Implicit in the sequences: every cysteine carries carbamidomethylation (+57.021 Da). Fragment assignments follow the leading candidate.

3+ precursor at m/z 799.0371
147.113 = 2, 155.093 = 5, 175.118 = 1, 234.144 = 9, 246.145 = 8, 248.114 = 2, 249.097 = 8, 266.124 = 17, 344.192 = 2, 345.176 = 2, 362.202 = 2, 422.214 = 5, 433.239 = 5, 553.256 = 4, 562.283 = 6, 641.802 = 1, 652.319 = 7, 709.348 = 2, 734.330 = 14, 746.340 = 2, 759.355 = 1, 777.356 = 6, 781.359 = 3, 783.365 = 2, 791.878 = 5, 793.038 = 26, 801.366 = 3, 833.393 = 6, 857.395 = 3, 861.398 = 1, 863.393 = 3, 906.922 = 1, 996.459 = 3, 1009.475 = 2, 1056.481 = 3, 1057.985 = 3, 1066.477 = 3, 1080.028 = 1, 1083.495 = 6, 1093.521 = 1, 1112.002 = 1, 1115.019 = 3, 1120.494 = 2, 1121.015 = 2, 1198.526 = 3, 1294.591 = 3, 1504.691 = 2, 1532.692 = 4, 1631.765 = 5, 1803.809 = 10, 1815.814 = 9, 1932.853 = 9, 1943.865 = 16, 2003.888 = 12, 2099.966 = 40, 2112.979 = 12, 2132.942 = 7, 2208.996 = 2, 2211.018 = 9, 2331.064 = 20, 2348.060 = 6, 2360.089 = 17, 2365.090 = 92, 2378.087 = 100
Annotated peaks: none
Peptide call: not identified

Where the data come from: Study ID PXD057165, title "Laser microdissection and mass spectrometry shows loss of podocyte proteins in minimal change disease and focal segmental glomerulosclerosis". Sample source (organism): Homo sapiens. The protease here was trypsin. Analysis was carried out on Q Exactive.